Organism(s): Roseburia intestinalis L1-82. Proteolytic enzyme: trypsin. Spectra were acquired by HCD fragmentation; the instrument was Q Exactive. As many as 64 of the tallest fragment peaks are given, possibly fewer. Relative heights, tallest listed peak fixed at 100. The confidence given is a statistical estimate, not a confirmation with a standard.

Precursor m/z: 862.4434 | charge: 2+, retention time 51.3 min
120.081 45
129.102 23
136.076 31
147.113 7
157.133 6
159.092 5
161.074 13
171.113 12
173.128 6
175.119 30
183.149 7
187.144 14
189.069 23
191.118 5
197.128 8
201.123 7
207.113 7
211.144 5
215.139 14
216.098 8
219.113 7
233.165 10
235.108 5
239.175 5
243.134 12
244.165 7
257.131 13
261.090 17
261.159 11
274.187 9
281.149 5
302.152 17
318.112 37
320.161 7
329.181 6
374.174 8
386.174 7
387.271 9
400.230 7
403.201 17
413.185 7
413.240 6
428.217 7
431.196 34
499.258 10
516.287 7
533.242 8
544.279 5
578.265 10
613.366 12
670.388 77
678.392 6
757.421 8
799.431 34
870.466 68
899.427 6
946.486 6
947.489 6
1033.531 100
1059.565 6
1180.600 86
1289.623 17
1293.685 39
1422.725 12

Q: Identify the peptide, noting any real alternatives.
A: IGMELFYAEGPEIVR (confident, 99%)

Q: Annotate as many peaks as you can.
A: imm. F 120.08; imm. Y 136.08; GM-CO internal 161.07; b2 171.11; y1 175.12; GM internal 189.07; YA-CO internal 207.11; EL-CO internal 215.14; LF-CO internal 233.17; YA internal 235.11; EL internal 243.13; ME internal 261.09; LF internal 261.16; y2 274.19; b3 302.15; GME internal 318.11; MEL internal 374.17; y3 387.27; a4 403.20; b4-H2O 413.19; b4 431.20; a5 516.29; b5 544.28; y5 613.37; y6 670.39; y7 799.43; y8 870.47; y9 1033.53; y10 1180.60; y11 1293.69; y12 1422.73

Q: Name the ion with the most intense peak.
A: You are looking at y9 at m/z 1033.531, which corresponds to the last 9 residues (YAEGPEIVR), charge 1+.

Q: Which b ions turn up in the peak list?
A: b2, b3, b4 and b5.